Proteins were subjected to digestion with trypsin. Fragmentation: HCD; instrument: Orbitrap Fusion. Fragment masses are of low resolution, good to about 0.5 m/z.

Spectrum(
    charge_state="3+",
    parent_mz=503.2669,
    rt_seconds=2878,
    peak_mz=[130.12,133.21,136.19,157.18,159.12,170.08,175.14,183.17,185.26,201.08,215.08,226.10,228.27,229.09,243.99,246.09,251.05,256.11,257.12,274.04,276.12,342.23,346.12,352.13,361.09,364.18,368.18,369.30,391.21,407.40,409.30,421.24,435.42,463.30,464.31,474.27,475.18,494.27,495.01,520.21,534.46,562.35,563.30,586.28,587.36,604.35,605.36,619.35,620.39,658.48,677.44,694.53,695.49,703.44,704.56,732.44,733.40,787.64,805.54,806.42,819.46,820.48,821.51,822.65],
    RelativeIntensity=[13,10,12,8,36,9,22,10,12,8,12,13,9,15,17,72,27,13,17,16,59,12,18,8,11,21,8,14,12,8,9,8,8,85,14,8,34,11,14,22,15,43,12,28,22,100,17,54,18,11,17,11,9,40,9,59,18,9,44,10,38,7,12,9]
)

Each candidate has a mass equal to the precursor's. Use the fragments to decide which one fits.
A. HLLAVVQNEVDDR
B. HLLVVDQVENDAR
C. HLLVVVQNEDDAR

Option B, HLLVVDQVENDAR. Matched b and y ion counts: 5 for A, 13 for B and 8 for C.

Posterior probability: 99%
Peak annotations: [(175.14, "y1"), (246.09, "y2"), (361.09, "y3"), (475.18, "y4"), (604.35, "y5"), (703.44, "y6"), (352.13, "y6²⁺"), (251.05, "b2"), (364.18, "b3"), (463.30, "b4"), (562.35, "b5"), (677.44, "b6"), (805.54, "b7"), (157.18, "y1-H2O"), (586.28, "y5-H2O"), (407.40, "y7-H2O²⁺"), (435.42, "a4"), (464.31, "b4 iso1"), (563.30, "b5 iso1"), (605.36, "y5 iso1"), (704.56, "y6 iso1"), (806.42, "b7 iso1")]